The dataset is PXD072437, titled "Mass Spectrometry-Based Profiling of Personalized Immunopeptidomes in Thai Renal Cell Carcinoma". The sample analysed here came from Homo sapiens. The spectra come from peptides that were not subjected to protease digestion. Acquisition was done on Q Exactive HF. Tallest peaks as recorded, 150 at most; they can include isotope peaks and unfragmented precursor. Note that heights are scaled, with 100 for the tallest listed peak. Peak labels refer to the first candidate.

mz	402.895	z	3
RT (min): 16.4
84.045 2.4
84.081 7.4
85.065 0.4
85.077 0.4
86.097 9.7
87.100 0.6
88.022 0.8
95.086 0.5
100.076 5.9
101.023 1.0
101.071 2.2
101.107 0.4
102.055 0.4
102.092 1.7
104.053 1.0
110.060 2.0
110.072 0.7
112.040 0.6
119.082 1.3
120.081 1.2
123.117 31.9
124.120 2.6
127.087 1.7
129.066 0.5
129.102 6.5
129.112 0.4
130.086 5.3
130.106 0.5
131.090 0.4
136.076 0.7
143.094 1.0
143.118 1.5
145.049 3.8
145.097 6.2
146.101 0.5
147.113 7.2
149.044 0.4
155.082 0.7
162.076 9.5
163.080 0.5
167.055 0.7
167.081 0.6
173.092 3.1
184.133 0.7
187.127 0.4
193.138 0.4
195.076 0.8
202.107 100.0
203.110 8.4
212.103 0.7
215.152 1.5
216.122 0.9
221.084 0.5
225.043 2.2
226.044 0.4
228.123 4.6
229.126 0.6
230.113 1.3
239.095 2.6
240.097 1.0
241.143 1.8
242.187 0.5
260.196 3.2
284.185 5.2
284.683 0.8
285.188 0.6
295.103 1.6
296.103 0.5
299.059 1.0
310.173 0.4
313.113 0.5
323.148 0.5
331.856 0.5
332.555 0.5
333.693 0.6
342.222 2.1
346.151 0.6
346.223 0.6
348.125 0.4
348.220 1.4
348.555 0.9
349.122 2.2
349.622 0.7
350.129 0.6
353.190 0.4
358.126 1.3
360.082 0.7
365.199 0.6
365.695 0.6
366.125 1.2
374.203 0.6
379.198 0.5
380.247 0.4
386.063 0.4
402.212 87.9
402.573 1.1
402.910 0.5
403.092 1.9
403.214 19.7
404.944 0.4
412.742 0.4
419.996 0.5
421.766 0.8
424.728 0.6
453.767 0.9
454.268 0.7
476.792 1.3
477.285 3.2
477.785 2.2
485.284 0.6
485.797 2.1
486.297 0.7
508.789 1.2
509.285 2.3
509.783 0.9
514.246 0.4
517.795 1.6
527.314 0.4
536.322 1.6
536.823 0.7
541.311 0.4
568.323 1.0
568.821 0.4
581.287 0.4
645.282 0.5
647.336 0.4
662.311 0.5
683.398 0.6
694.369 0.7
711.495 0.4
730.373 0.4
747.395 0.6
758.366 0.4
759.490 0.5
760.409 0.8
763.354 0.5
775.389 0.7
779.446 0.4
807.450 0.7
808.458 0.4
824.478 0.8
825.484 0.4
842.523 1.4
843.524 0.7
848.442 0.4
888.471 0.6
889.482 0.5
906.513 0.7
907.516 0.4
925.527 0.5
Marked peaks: 147.113 y1, 260.196 y2, 759.490 y6, 380.247 y6++, 906.513 y7, 453.767 y7++, 517.795 y8++, 568.323 y9++, 173.092 b2, 129.102 y1-H2O, 130.086 y1-NH3, 242.187 y2-H2O, 842.523 y7-CH4SO, 421.766 y7-CH4SO++, 485.797 y8-CH4SO++, 509.285 y8-NH3++, 536.322 y9-CH4SO++, 155.082 b2-H2O, 145.097 a2, 84.045 immonium Q-NH3, 84.081 immonium K-NH3, 86.097 immonium L/I, 101.071 immonium Q, 101.107 immonium K, 104.053 immonium M, 87.100 immonium L/I 13C, 130.106 y1-H2O 13C, 131.090 y1-NH3 13C, 146.101 a2 13C, 454.268 y7++ 13C, 486.297 y8-CH4SO++ 13C, 509.783 y8-NH3++ 13C, 536.823 y9-CH4SO++ 13C, 568.821 y9++ 13C, 843.524 y7-CH4SO 13C, 907.516 y7 13C
Best match: ATQM[+15.9949]VRMILK (0.60) or ATQMVRM[+15.9949]ILK (0.30)
Too few site-determining ions to place the modification firmly.
Protein match: T-complex protein 1 subunit epsilon (CCT5, P48643)
Position in protein: 520-529